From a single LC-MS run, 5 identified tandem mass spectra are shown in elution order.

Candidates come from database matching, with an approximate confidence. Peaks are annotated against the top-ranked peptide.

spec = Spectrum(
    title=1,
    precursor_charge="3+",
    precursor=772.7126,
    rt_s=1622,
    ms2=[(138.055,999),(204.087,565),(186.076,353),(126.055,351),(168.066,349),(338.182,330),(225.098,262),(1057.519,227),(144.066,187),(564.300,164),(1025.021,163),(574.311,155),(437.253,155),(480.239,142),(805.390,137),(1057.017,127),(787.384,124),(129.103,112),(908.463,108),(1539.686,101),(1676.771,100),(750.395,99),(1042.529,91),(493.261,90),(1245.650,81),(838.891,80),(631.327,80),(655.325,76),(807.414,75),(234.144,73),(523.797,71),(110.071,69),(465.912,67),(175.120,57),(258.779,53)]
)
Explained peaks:
ion	m/z
HexNAc fragment oxonium	138.055
HexNAc oxonium	204.087
HexNAc-H2O oxonium	186.076
HexNAc-2H2O oxonium	168.066
b3	338.182
b2	225.098
Y0++ isotope	1057.519
HexNAc fragment oxonium	144.066
y6	564.300
b5	574.311
b4	437.253
b10++	480.239
b8	805.390
Y0++	1057.017
b8-H2O	787.384
y1-H2O	129.103
y10	908.463
y18	1676.771
y8	750.395
y5	493.261
y18++	838.891
b6	631.327
y2	234.144
H immonium	110.071
Best match: SHLVHGSSPGVM[+15.9949]GTSVATSASK plus O-linked sugar of composition HexNAc1 (+203.079 Da), site not determined
Confidence: highly likely

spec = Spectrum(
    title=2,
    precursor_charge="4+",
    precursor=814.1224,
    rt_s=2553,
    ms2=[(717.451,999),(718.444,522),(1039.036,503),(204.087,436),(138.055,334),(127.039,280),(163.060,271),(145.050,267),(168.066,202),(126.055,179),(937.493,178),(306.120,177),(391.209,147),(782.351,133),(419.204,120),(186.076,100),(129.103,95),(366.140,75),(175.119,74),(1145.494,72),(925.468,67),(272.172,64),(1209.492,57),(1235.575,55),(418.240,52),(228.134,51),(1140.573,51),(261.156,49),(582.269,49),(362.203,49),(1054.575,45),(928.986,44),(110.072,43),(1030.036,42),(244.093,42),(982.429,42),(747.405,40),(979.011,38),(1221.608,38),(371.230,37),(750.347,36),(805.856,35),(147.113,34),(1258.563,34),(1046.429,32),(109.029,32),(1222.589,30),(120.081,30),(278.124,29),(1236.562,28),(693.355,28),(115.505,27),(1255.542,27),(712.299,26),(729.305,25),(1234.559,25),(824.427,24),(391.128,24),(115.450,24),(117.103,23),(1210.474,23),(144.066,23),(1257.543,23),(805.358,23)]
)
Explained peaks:
ion	m/z
Y1++	1039.036
HexNAc oxonium	204.087
HexNAc fragment oxonium	138.055
HexNAc-2H2O oxonium	168.066
Y0++	937.493
HexNAc-H2O oxonium	186.076
HexHexNAc oxonium	366.140
y1	175.119
y3	418.240
b2	228.134
Y2++	1140.573
y9	1054.575
H immonium	110.072
y6	747.405
Y3++	1221.608
HexNAc fragment oxonium	144.066
Best match: VQYN[+1378.4757]TTIAHVTLDKDR isolated at M+1
Confidence: highly likely
Elemental formula: C133H218N26O67
Calculated mass: 3251.4451 Da
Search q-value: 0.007
Stretches of unproven order: V1-Q2, Y3-I7, A8-V10, T11-D13, K14-D15

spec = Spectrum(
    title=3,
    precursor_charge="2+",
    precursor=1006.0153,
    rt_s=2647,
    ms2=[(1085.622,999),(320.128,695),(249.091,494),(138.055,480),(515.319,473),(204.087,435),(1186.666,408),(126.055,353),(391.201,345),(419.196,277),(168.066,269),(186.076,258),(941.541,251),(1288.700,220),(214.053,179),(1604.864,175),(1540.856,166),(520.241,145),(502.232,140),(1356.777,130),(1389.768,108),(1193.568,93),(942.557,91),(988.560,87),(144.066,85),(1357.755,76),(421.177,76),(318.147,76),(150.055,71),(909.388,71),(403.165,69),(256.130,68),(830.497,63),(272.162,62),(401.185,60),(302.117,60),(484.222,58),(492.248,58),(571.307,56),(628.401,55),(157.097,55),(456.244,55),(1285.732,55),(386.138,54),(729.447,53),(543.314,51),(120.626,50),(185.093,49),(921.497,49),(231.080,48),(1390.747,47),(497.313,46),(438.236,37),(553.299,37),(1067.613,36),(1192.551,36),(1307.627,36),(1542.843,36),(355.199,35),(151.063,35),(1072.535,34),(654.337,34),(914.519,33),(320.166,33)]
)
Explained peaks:
ion	m/z
y11	1085.622
b3	320.128
b2	249.091
HexNAc fragment oxonium	138.055
y5	515.319
HexNAc oxonium	204.087
y12	1186.666
a4	391.201
b4	419.196
HexNAc-2H2O oxonium	168.066
HexNAc-H2O oxonium	186.076
Y0	1604.864
b5	520.241
b5-H2O	502.232
y14	1356.777
y10	988.560
HexNAc fragment oxonium	144.066
internal-M[+15.9949]AV	318.147
b3-CH4SO	256.130
y8	830.497
internal-AVT	272.162
b4-H2O	401.185
b3-H2O	302.117
a5	492.248
internal-PGTTTL	571.307
y6	628.401
b5-CH4SO	456.244
y13	1285.732
y7	729.447
y11++	543.314
b2-CH4SO	185.093
b2-H2O	231.080
y5-H2O	497.313
b6-CH4SO	553.299
y11-H2O	1067.613
b4-CH4SO	355.199
b11-H2O	1072.535
y9-NH3	914.519
Best match: TM[+15.9949]AVTPGTTTLPATVK with O-linked sugar of composition HexNAc2 (+406.159 Da) (unlocalised)
Confidence: highly likely

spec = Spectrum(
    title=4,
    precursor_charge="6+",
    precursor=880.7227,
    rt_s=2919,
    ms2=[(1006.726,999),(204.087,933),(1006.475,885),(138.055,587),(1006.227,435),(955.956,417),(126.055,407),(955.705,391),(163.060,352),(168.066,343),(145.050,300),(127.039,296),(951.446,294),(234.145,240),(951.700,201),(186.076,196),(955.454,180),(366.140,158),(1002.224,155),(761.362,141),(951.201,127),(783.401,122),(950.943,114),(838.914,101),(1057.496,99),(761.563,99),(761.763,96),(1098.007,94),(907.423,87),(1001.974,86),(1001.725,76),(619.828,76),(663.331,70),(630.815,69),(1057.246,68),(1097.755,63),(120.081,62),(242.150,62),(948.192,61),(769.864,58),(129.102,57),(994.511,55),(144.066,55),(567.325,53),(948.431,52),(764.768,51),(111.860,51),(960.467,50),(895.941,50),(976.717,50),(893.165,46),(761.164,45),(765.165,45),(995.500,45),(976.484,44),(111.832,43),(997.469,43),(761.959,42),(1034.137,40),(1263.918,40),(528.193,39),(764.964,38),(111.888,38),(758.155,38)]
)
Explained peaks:
ion	m/z
Y1++++ 2nd isotope	1006.726
HexNAc oxonium	204.087
Y1++++ isotope	1006.475
HexNAc fragment oxonium	138.055
Y1++++	1006.227
Y0++++ 2nd isotope	955.956
Y0++++ isotope	955.705
HexNAc-2H2O oxonium	168.066
b17-NH3++	951.446
y2	234.145
HexNAc-H2O oxonium	186.076
Y0++++	955.454
HexHexNAc oxonium	366.140
b7	783.401
y16++	950.943
b15++	838.914
y15++	907.423
b11++	619.828
y6	663.331
y11++	630.815
F immonium	120.081
y13++	769.864
y1-H2O	129.102
HexNAc fragment oxonium	144.066
b5	567.325
b16++	895.941
Hex2HexNAc oxonium	528.193
Best match: VVRPDSELGERPPEDNQSFQYDHEAFLGKEDSK with an N-glycan of about 1461 Da, composition not settled
Confidence: highly likely

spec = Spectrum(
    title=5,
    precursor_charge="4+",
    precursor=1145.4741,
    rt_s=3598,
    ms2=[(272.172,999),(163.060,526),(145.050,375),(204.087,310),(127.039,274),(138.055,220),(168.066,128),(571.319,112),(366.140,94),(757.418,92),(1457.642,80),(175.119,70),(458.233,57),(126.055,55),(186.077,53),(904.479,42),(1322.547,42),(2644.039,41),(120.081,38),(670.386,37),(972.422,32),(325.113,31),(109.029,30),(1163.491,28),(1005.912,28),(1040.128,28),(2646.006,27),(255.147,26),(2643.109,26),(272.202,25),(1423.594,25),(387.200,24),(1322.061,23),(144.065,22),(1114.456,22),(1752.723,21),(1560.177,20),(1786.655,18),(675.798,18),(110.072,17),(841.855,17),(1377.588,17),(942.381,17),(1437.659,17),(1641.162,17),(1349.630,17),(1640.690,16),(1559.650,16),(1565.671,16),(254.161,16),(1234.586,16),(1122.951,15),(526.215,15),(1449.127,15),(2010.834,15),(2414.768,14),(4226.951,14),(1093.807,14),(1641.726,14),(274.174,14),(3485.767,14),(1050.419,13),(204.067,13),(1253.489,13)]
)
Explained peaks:
ion	m/z
y2	272.172
HexNAc oxonium	204.087
HexNAc fragment oxonium	138.055
HexNAc-2H2O oxonium	168.066
y5	571.319
HexHexNAc oxonium	366.140
y7	757.418
Y1++	1457.642
y1	175.119
y4	458.233
HexNAc-H2O oxonium	186.077
y8	904.479
F immonium	120.081
y6	670.386
y2-NH3	255.147
y3	387.200
HexNAc fragment oxonium	144.065
H immonium	110.072
y12	1349.630
y2-H2O	254.161
y11	1234.586
Y3+++	1093.807
Best match: HNN[+1866.6875]DTQHIWESDSNEFSVIADPR isolated at M+1
Confidence: highly likely
Elemental formula: C187H285N41O92
Calculated mass: 4576.8883 Da
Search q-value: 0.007
Stretches of unproven order: H1-S11, S13-E15

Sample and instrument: This one is from Homo sapiens. The proteins had been digested by trypsin. Instrument: Q Exactive Plus, HCD.